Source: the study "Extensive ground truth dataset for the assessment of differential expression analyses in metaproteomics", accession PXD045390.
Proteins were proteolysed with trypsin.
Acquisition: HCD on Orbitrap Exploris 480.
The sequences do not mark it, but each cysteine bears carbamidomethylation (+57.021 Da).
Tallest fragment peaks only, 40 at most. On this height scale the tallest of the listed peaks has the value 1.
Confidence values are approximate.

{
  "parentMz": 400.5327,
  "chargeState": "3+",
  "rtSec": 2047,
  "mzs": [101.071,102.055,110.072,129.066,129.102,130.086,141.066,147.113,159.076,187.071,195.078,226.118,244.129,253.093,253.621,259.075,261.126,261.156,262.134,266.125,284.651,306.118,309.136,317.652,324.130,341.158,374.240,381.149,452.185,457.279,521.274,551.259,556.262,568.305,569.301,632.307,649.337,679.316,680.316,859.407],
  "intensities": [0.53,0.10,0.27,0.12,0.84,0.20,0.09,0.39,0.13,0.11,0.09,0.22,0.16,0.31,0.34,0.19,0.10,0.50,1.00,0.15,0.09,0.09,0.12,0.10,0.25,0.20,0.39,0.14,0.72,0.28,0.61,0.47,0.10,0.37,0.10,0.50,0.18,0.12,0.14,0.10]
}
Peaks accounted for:
129.102,y1-H2O+
452.185,b4+
521.274,y4+
101.071,immonium Q
261.156,y2+
632.307,y5-NH3+
551.259,b5+
147.113,y1+
374.240,y3+
253.093,int(DH)
457.279,y4-CH4SO+
110.072,immonium H
324.130,b3+
130.086,y1-NH3+
649.337,y5+
244.129,y2-NH3+
266.125,int(HQ)
381.149,int(DHQ)
159.076,a2+
679.316,b6+
187.071,b2+
556.262,y9-NH3++
261.126,int(M[Oxidation]L)
306.118,b3-H2O+
Match: ADHQVQM[Oxidation]LNK, confident, 99%
Modified residues: oxidation on M7
Elemental formula: C49H82N16O17S
Precursor error: -0.2 ppm
Matched intensity: 69%
Bond coverage: 8 of 9
Peptide ends: one end was not made by the enzyme
Order not fixed by the main ion series: A1-D2